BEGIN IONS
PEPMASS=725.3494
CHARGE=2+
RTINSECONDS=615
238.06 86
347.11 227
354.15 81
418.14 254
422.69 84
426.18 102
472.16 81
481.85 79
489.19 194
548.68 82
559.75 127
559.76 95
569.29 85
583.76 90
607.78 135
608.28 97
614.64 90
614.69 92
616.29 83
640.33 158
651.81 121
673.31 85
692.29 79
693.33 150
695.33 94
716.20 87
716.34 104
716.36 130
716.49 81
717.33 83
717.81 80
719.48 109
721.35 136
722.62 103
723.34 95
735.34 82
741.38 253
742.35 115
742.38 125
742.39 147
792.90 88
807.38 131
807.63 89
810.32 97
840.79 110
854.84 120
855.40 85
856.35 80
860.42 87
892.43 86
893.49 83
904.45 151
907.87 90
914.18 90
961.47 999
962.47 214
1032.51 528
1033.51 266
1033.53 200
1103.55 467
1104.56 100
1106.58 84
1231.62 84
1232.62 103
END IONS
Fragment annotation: 569.29 y5 | 640.33 y6 | 741.38 y7 | 904.45 y8 | 961.47 y9 | 1032.51 y10 | 1103.55 y11 | 1231.62 y12 | 616.29 y12++ | 651.81 y13++ | 347.11 b3 | 418.14 b4 | 489.19 b5 | 810.32 b8 | 723.34 y7-H2O | 472.16 b5-NH3 | 692.29 b7-NH3 | 716.36 precursor-H2O++ | 742.35 y7 13C | 962.47 y9 13C | 1104.56 y11 13C
Rank 1: M(ox)AQAAGYTAVASHR
Probability correct: 99%
Modified residues: oxidation on M1 | Elemental formula: C60H96N20O20S | Error: +0.8 ppm | Share of listed intensity explained: 50% | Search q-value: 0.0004

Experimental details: This sample is of Euglena gracilis origin. Recorded for this sample: strain: NIES-48; material: cells; treatment: aerobic; medium: nitrogen-free modified Cramer-Myers medium pH 3.5; extract: K-epsilon-GG ubiquitin remnant peptide enrichment; method: timsTOF HT, 60 min gradient, DDA. The protease here was trypsin. Low-resolution MS/MS; allow 0.5 m/z on fragment masses.